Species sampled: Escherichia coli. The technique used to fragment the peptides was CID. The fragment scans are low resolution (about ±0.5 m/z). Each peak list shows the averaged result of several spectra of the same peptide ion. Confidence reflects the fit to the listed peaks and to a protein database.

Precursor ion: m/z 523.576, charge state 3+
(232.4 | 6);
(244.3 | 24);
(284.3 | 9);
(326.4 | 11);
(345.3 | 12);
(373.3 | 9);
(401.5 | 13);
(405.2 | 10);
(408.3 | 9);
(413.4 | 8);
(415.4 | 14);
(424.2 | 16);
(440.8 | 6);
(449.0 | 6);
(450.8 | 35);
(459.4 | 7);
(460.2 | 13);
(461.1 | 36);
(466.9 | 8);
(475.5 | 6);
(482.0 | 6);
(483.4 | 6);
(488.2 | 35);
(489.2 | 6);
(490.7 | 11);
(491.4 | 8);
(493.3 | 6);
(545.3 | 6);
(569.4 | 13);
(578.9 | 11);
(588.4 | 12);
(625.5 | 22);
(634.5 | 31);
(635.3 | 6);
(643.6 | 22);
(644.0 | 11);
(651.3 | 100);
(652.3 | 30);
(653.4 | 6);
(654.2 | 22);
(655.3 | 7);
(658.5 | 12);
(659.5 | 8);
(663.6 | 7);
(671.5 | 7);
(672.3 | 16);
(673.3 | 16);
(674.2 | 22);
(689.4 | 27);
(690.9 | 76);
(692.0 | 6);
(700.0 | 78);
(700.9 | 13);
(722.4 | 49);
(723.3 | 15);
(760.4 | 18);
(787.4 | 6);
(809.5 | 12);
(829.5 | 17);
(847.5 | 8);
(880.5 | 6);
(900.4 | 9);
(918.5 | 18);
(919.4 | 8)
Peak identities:
- y2 +PK, 244.3
- y4 +ED, 488.2
- y5 +Y, 651.3
- y5^2, 326.4
- y6 +A, 722.4
- y7 +S, 809.5
- y7^2, 405.2
- y8 +A, 880.5
- y8^2, 440.8
- y10^2 +EM(+15.99), 578.9
- y11^2 +E, 643.6
- y12^2 +I, 700.0
- b3 +GLI, 284.3
- b4 +E, 413.4
- b6 +EM(+15.99), 689.4
- b7 +A, 760.4
- b8 +S, 847.5
- b8^2, 424.2
- b9 +A, 918.5
- y11-H2O^2, 634.5
- y12-H2O^2, 690.9
- b8-H2O^2, 415.4
- b9-H2O^2, 450.8
- y4 isotope, 489.2
- y5 isotope, 652.3
- y6 isotope, 723.3
- b9 isotope, 919.4
Sequences that fit: {"GLIEEM(+15.99)ASAYEDPK": 0.99}
Mods: oxidation on M6
Elemental formula: C67H105N15O26S
From protein: Trigger factor (tig, P0A850)
Organism: Escherichia coli
Residues the ladder does not order: G1-L2, E5-M6, E11-D12, P13-K14